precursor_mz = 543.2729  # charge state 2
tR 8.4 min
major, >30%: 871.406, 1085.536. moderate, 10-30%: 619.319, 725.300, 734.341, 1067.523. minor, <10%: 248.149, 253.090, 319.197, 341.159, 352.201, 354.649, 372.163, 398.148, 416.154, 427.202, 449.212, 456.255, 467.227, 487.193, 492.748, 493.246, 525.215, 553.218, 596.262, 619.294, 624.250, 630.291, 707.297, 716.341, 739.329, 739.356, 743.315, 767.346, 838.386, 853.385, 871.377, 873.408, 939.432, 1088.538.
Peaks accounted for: {"y3+ +ATK": 319.197, "y4+ +H": 456.255, "y5+ +Y": 619.319, "y6+ +D": 734.341, "y7+ +H": 871.406, "y8++ +I": 492.748, "b3+ +TIH": 352.201, "b4+ +D": 467.227, "b5+ +Y": 630.291, "b6+ +H": 767.346, "b7+ +A": 838.386, "b8+ +T": 939.432, "y6-H2O+": 716.341, "y7-H2O+": 853.385, "y7-H2O++": 427.202, "b4-H2O+": 449.212, "a6+": 739.356, "p+": 1085.536, "YHA internal": 372.163, "HDY internal": 416.154, "DYHA internal": 487.193, "HDYH internal": 553.218}
Hits:
- TIHDYHATK (0.99)
PTMs: none
Theoretical neutral mass: 1084.5302 Da
Precursor mass error: +1.0 ppm
Explained intensity: 77%
Bond coverage: 8 of 8
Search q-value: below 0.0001
Protein match: Probable peptidoglycan D,D-transpeptidase FtsI (ftsI, B8H0A0)
Location: 330-338
Organism: Caulobacter vibrioides
Precursor neutral mass: 1084.531 Da
Residues the ladder does not order: none

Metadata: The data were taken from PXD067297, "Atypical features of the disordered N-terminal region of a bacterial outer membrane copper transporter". Species sampled: Caulobacter vibrioides NA1000. The proteins had been digested by trypsin. What were the spectra measured on? timsTOF Pro.